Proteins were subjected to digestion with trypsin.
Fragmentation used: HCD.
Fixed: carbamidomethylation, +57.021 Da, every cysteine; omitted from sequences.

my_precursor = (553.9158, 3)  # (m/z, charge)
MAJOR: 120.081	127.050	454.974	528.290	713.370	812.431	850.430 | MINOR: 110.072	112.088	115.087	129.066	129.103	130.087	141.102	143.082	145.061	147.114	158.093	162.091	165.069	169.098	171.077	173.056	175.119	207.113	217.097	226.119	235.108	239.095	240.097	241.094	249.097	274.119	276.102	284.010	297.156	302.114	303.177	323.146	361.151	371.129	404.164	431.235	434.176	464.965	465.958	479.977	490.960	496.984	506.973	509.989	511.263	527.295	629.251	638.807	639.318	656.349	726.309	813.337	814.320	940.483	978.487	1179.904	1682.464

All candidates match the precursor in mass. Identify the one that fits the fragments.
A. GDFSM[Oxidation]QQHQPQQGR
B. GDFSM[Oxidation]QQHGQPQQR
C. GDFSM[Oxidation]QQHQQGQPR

B
Count of matched b and y ions: 5 for A, 9 for B and 5 for C.

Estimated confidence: confident
Marked peaks: 175.119 (y1+), 303.177 (y2+), 431.235 (y3+), 528.290 (y4+), 656.349 (y5+), 713.370 (y6+), 850.430 (y7+), 978.487 (y8+), 173.056 (b2+), 158.093 (y1-NH3+), 511.263 (y4-NH3+), 639.318 (y5-NH3+), 302.114 (b3-H2O+), 145.061 (a2+), 207.113 (internal FS-CO), 217.097 (internal FS-H2O), 226.119 (internal QP), 235.108 (internal FS), 276.102 (internal M[Oxidation]Q), 323.146 (internal QHG), 110.072 (imm H), 112.088 (imm R-NH3), 120.081 (imm F)